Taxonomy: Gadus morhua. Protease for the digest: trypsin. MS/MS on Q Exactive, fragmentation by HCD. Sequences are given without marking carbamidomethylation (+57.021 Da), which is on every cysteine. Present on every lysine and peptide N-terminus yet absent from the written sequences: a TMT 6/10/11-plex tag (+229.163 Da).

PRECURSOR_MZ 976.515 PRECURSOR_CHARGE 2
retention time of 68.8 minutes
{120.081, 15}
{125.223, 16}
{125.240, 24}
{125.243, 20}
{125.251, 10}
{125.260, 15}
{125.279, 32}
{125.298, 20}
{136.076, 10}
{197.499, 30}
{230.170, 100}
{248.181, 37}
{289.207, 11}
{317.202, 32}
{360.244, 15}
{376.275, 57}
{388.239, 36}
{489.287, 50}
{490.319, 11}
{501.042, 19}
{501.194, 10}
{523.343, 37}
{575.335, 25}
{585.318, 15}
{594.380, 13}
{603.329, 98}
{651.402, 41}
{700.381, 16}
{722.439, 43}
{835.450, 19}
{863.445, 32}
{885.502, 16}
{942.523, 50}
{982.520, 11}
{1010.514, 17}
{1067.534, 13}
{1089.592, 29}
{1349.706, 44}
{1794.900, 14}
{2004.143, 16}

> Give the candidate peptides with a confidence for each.
SATNPYFGYAGAFK (confidence 0.99)

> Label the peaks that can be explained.
120.081,immonium F
136.076,immonium Y
230.170,cleaved tag
289.207,a1
317.202,b1
360.244,a2
376.275,y1
388.239,b2
489.287,b3
523.343,y2
575.335,a4
585.318,b4-H2O
594.380,y3
603.329,b4
651.402,y4
700.381,b5
722.439,y5
835.450,a6
863.445,b6
885.502,y6
942.523,y7
982.520,a7
1010.514,b7
1067.534,b8
1089.592,y8
1349.706,y10

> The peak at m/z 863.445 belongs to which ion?
For m/z 863.445, the assignment is b6: the first 6 residues (SATNPY), charge 1+.

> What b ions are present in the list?
b1, b2, b3, b4, b5, b6, b7 and b8.

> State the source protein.
Serotransferrin (tf, Q92079), residues 144 to 157 (other genes whose proteins hold it: 1).